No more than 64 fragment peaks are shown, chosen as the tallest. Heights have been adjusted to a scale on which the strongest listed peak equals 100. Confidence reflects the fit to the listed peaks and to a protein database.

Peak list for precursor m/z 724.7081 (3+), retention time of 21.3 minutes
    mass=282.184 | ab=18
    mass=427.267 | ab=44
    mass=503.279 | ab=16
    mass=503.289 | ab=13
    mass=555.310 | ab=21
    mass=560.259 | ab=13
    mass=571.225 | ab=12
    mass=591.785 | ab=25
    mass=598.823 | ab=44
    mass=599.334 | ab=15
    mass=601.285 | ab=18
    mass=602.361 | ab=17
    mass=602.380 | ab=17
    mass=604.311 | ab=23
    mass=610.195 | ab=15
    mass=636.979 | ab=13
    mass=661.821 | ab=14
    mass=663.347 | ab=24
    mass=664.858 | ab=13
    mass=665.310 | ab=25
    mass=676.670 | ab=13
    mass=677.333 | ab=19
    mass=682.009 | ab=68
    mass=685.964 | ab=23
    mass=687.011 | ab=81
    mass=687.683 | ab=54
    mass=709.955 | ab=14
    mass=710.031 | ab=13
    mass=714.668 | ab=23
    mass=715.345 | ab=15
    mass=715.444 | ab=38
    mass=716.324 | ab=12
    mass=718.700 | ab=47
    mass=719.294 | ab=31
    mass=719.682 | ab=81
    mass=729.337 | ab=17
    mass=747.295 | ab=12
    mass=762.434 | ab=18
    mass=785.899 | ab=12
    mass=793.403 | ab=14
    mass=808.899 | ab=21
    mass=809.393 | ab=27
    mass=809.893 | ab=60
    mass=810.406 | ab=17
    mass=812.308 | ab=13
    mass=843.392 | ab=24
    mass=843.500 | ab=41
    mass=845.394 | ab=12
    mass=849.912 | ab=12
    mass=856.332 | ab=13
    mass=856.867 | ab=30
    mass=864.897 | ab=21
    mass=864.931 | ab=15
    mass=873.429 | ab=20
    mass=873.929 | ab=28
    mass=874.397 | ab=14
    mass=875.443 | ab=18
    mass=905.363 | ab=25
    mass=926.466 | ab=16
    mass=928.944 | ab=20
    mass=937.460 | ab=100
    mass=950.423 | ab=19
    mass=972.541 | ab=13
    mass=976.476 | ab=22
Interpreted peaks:
282.184,b_2-NH3
427.267,b_3
555.310,y_9^2+
591.785,b_9-H2O^2+
598.823,y_10^2+
602.361,y_5
663.347,y_11^2+
665.310,b_10^2+
687.011,y_16^3+
715.444,y_6
718.700,parent-H2O^3+
729.337,b_11^2+
809.393,y_13^2+
843.392,b_13^2+
843.500,y_7
864.897,y_14-NH3^2+
873.429,y_14^2+
873.929,y_14^2+ isotope
928.944,y_15-NH3^2+
937.460,y_15^2+
972.541,y_8
976.476,b_7
Putative IDs: {"LK(cam)QQYEESHEQIDALRK": "about even", "(cam)-LKQQYEESHEQIDALRK": "less likely", "(cam)-IKQQYEESHEQIDALRK": "less likely"}
Neutral mass: 2171.102 Da

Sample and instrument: This sample is of Adineta vaga origin. Experimental condition: material: whole animal soluble protein extract. The protease used was trypsin. The measurements were made on timsTOF Pro.